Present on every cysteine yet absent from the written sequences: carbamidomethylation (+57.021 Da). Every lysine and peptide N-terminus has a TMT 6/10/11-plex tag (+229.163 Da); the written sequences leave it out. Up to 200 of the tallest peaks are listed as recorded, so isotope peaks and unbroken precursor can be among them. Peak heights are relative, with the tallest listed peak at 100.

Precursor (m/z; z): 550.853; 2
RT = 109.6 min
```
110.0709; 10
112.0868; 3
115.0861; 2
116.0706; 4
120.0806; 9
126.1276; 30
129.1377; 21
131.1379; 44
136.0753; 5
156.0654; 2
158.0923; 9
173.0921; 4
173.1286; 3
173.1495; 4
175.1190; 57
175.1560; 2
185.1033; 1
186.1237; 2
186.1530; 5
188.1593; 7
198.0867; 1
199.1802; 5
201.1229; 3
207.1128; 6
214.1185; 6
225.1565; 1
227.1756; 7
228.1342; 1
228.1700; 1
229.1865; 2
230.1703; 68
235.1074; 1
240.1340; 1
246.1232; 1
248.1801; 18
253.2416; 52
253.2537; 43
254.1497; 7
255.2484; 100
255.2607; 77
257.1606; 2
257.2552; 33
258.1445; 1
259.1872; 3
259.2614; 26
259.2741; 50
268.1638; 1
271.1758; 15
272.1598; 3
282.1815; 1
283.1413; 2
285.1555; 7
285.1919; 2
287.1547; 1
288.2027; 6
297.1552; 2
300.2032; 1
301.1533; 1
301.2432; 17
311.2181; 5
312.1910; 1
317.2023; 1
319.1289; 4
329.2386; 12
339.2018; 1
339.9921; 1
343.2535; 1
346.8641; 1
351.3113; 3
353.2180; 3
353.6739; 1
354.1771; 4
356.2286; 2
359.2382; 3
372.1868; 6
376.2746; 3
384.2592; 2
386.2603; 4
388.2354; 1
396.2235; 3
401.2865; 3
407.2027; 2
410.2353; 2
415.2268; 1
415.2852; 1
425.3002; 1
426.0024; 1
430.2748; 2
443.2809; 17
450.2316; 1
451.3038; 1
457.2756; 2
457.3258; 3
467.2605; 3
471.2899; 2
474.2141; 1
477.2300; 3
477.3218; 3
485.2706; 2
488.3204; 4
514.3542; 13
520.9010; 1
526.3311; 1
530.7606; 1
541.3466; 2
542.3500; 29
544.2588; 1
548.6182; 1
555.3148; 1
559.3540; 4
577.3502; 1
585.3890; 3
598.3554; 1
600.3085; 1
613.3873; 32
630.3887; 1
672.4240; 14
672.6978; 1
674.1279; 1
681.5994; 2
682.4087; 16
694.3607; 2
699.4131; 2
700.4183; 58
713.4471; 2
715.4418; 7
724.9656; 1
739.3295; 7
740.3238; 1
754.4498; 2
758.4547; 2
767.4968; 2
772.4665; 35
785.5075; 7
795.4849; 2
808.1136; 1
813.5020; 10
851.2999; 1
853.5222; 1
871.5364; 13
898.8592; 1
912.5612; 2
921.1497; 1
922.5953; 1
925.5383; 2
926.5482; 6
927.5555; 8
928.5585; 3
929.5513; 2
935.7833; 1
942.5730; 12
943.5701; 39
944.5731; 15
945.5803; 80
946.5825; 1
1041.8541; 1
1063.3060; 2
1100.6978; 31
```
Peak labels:
mz,ion
175.12,y1
288.20,y2
401.29,y3
488.32,y4
559.35,y5
715.44,y7
772.47,y8
329.24,b1
386.26,b2
443.28,b3
542.35,b4
613.39,b5
700.42,b6
813.50,b7
158.09,y1-NH3
271.18,y2-NH3
384.26,y3-NH3
471.29,y4-NH3
541.35,y5-H2O
754.45,y8-H2O
682.41,b6-H2O
795.48,b7-H2O
301.24,a1
415.29,a3
514.35,a4
585.39,a5
672.42,a6
785.51,a7
1100.70,precursor
214.12,GGV internal
228.13,GVA internal
240.13,VAS-H2O internal
254.15,ASL-H2O internal
258.14,VAS internal
272.16,ASL internal
285.16,GGVA internal
112.09,R-NH3 immonium
230.17,whole tag
126.13,reporter
129.14,reporter
131.14,reporter
Peptide: VGGVASLIR [confident, 99%]
Modified residues: only the fixed ones; Formula: C46[13C]4H90N13[15N]O13; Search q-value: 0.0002; Protein match: Carboxypeptidase Q (MGAL_10B078938, A0A8B6G952); Position in protein: 195-203; Observed mass: 1099.691 Da; Order taken from the database: none

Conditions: This one is from Mytilus galloprovincialis. Sample details: material: oocytes; multiplexed conditions: seawater control, DMSO 1.5 M, ethylene glycol 1.5 M, each cryoprotectant with flash freezing or monitored slow freezing; fraction: 7. Protease: trypsin. Spectrometer: LTQ Orbitrap Elite.